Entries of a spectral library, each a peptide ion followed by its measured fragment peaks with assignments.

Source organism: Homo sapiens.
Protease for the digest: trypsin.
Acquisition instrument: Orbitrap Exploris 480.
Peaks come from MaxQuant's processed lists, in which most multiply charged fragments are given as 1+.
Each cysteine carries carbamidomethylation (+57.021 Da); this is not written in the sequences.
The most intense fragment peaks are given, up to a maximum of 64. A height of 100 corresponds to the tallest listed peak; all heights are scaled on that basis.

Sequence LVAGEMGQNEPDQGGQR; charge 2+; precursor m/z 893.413
175.12 7 y1
178.05 12
185.17 16 a2
210.03 2
213.16 15 b2
244.17 4
258.11 11 internal AGE
260.04 3
282.15 3
284.20 4 b3
358.21 3
360.20 4 y3
371.20 4
389.15 6 internal AGEM
410.21 3
417.22 12 y4
442.27 4 a5
470.26 9 b5
502.24 3
505.28 4
525.31 3
545.28 16 y5
601.31 5 b6
609.30 3
650.27 7
660.31 4 y6
671.25 2
675.36 3
740.34 3 y7-NH3
751.83 3 y14 2+
757.36 82 y7
786.39 3 b8
800.30 3
817.32 6
868.39 4 y8-H2O
876.41 5
884.44 6
886.41 21 y8
890.43 3
900.42 5 b9
961.47 3
983.43 2 y9-NH3
1000.45 34 y9
1011.45 4
1029.47 14 b10
1032.52 3
1111.49 6 y10-NH3
1128.51 11 y10
1142.55 3
1159.56 3
1168.51 9 y11-NH3
1185.53 58 y11
1205.62 12
1231.61 5
1299.55 4 y12-NH3
1316.57 40 y12
1445.61 6 y13
1502.64 17 y14
1556.65 12 y15-NH3
1573.68 40 y15
1584.77 6
1768.82 14
1786.84 100
2095.99 5
Conf.: very strong

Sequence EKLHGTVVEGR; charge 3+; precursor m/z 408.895
129.10 50
136.08 10
147.11 11
157.13 11
159.08 9
169.10 9
175.12 33 y1
183.11 11
201.12 20
226.12 11
229.12 10
230.63 11 y4 2+
232.14 31 y2
240.14 10 b2-H2O
251.15 11
297.16 9
324.68 9 b6-H2O 2+
361.18 78 y3
418.24 13
427.73 11 y8 2+
460.25 77 y4
499.21 11
517.23 23
546.34 10
555.80 8
558.81 18
559.32 33 y5
593.38 9
603.31 9
603.32 16
620.36 12
630.34 22
648.35 15 b6-H2O
659.84 13
660.36 10
701.41 37
703.38 8
715.35 11
717.39 15 y7
719.42 43
729.41 28
737.44 11
747.42 35 b7-H2O
772.40 16
789.42 51
809.46 16
818.49 11
855.47 8
888.49 66
937.48 11
977.55 25
982.52 12
999.53 91
1017.54 100
1024.51 22
1039.53 66
1093.56 15
1101.49 8
1111.55 30
1188.65 34
1206.67 50
1224.67 67 prec
1231.63 18
1515.76 12
Conf.: very strong

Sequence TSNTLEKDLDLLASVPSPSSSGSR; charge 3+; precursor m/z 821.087
157.10 3 internal PS-CO
159.09 6
175.12 5 y1
185.09 3 internal PS
213.09 3
254.15 4
326.17 5
385.17 7
557.38 3
623.32 3
646.31 2 b6
677.32 5 y7
710.35 4
714.37 3
764.36 4 y8
782.49 25
811.40 4
812.40 8
815.49 2
831.40 2
843.40 2 y9-H2O
846.46 5
861.41 100 y9
882.44 6
883.44 11
943.49 3
960.48 4 y10
962.48 11
968.57 10
993.45 2
995.52 4
996.52 7
1002.52 3 b9
1010.48 2
1013.53 2
1039.61 6
1047.51 7 y11
1058.55 2
1072.53 5
1090.54 11
1093.54 3
1100.54 4
1109.61 6
1117.54 22 b10
1123.56 4
1186.58 3
1202.63 4 a11
1203.63 4 a11 isotope
1212.62 8 b11-H2O
1223.64 3
1230.63 27 b11
1302.67 2
1315.72 2 a12
1321.69 24
1339.72 2
1343.71 6 b12
1352.64 8
1403.71 2
1423.69 2
1465.74 2
1483.77 5 b14-H2O
1484.76 9 b14-NH3
1494.71 3
1816.04 3
Conf.: very strong